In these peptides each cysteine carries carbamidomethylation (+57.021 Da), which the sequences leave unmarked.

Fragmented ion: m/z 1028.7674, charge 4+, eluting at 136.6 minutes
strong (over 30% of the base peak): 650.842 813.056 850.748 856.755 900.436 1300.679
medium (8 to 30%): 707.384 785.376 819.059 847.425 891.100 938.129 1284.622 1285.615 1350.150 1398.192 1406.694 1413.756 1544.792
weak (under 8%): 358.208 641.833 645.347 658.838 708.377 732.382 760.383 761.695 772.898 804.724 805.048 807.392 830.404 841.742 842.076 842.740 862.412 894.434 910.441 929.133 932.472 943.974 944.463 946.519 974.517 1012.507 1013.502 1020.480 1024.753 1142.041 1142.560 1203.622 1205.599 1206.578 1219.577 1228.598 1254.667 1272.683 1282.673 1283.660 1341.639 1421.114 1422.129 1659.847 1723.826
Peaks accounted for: 760.38 = y7, 974.52 = y9, 1203.62 = y11, 1300.68 = y12, 650.84 = y12(2+), 1413.76 = y13, 707.38 = y13(2+), 658.84 = b12(2+), 708.38 = b13(2+), 1544.79 = b14, 772.90 = b14(2+), 830.40 = b15(2+), 894.43 = b17(2+), 943.97 = b18(2+), 1012.51 = b19(2+), 1142.04 = b22(2+), 761.70 = b22(3+), 785.38 = b23(3+), 819.06 = b24(3+), 1284.62 = b25(2+), 856.76 = b25(3+), 1350.15 = b26(2+), 900.44 = b26(3+), 1406.69 = b27(2+), 938.13 = b27(3+), 1282.67 = y12-H2O, 1283.66 = y12-NH3, 641.83 = y12-H2O(2+), 946.52 = b9-NH3, 1219.58 = b24-NH3(2+), 1341.64 = b26-NH3(2+), 1398.19 = b27-NH3(2+)
Sequence: EGRVISHAISEHVEDAGVHSGDATLMLPTQTIS(fo)QGAIEK (0.25) or EGRVISHAISEHVEDAGVHSGDATLMLPTQT(fo)ISQGAIEK (0.10)
The doubt is over which residue is modified.

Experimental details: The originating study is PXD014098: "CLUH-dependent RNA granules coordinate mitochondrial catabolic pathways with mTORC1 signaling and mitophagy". Sample: Mus musculus. The sample: material: primary hepatocytes; genotype: liver-specific Cluh knockout. Digested with trypsin. The measurements used Q Exactive as the mass spectrometer and HCD for fragmentation.